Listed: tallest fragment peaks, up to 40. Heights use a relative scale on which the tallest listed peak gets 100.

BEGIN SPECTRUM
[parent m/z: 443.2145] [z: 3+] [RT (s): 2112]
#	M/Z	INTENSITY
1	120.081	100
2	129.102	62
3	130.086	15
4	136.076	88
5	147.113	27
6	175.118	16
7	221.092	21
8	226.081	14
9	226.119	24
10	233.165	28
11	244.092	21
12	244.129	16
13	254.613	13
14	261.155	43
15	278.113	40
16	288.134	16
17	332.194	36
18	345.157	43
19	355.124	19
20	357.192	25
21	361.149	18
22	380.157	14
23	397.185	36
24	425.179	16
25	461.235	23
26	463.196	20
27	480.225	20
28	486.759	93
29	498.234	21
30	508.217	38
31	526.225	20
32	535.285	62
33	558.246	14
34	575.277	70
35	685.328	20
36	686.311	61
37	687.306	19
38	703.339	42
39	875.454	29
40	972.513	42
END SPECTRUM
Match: YGGFTVQNEANK
Confidence: confident
Other contenders: nothing close
Chemical formula: C58H86N16O20 | Theoretical neutral mass: 1326.6204 Da | Error: +0.9 ppm | Share of listed intensity explained: 63% | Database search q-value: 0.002 | Precursor neutral mass: 1326.622 Da
Marked peaks: 120.081 is immonium F | 129.102 is y1-18 | 130.086 is y1-17 | 136.076 is immonium Y | 147.113 is y1 | 221.092 is b2 | 226.081 is int(NE-18) | 244.092 is int(NE) | 244.129 is y2-17 | 261.155 is y2 | 278.113 is b3 | 332.194 is y3 | 397.185 is a4 | 425.179 is b4 | 461.235 is y4 | 498.234 is a5 | 508.217 is b5-18 | 526.225 is b5 | 558.246 is y5-17 | 575.277 is y5 | 685.328 is y6-18 | 686.311 is y6-17 | 703.339 is y6

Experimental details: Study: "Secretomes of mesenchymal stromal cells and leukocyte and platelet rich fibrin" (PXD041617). Sample species: Homo sapiens. Experimental condition: material: L-PRF conditioned medium; extract: conditioned medium, 3 kDa ultrafiltration. Protein digestion was performed with trypsin. MS instrument: LTQ Orbitrap Elite | fragmentation: HCD.